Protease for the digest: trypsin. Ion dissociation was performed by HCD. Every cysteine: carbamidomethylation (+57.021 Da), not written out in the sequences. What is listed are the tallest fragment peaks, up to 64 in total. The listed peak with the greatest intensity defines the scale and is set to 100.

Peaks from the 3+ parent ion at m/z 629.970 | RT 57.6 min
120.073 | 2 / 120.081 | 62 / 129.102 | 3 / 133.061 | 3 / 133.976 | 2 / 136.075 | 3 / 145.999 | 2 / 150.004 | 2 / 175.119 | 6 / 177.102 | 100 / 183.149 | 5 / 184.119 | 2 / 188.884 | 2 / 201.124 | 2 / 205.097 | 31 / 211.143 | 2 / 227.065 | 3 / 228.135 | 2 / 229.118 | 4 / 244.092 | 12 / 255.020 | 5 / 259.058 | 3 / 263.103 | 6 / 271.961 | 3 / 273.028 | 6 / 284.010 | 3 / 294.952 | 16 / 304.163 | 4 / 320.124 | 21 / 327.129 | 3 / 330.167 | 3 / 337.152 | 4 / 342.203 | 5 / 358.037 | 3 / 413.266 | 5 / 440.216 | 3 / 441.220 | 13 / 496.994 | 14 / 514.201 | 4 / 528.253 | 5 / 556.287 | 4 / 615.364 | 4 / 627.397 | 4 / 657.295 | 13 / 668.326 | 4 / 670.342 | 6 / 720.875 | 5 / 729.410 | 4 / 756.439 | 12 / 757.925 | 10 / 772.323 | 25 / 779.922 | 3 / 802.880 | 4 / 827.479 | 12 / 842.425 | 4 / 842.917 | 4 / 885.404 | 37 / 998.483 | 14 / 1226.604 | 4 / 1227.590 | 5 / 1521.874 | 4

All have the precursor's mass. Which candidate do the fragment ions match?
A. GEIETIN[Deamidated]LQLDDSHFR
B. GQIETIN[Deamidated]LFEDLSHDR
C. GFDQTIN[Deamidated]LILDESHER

The answer is C.

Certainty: good, 90%
Labelled peaks: 120.081 (immonium F), 175.119 (y1+), 177.102 (a2+), 201.124 (int. IN[Deamidated]-CO), 205.097 (b2+), 229.118 (int. IN[Deamidated]), 244.092 (int. DQ), 263.103 (int. FD), 304.163 (y2+), 320.124 (b3+), 330.167 (int. TIN[Deamidated]), 342.203 (int. IN[Deamidated]L), 441.220 (y3+), 528.253 (y4+), 556.287 (y9++), 657.295 (y5+), 670.342 (y11++), 720.875 (y12++), 772.323 (y6+), 885.404 (y7+), 998.483 (y8+), 1226.604 (y10+)